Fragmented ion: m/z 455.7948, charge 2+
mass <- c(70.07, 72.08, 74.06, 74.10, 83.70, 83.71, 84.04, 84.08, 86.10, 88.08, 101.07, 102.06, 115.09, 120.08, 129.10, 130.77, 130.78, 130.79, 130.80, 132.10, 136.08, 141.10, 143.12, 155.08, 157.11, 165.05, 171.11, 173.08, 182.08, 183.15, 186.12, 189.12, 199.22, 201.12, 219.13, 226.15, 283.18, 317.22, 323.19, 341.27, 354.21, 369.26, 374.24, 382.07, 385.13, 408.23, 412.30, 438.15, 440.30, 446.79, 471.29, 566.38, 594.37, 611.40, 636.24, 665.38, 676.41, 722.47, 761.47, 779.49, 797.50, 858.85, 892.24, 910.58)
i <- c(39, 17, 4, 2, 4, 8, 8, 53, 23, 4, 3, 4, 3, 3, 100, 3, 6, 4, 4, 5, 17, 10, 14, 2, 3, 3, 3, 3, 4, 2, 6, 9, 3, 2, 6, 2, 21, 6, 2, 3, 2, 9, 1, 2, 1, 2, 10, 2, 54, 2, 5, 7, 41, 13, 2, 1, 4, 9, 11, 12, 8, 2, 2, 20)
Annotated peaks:
132.10	y1+
189.12	y2+
317.22	y3+
374.24	y4+
471.29	y5+
369.26	b3+
440.30	b4+
594.37	b6+
722.47	b7+
779.49	b8+
171.11	y2-H2O+
761.47	b8-H2O+
341.27	a3+
412.30	a4+
566.38	a6+
446.79	p-H2O++
910.58	p+
283.18	int. PGK
354.21	int. APGK
70.07	Imm-P
72.08	Imm-V
84.08	Imm-K-NH3
86.10	Imm-L/I
Candidates:
1. RIVAPGKGI (very strong, 99%)
Formula: C41H75N13O10
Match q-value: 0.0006
Precursor neutral mass: 909.575 Da

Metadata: This one is from Homo sapiens. Which protease was used? None; the peptides were measured undigested. The instrument was Q Exactive HF.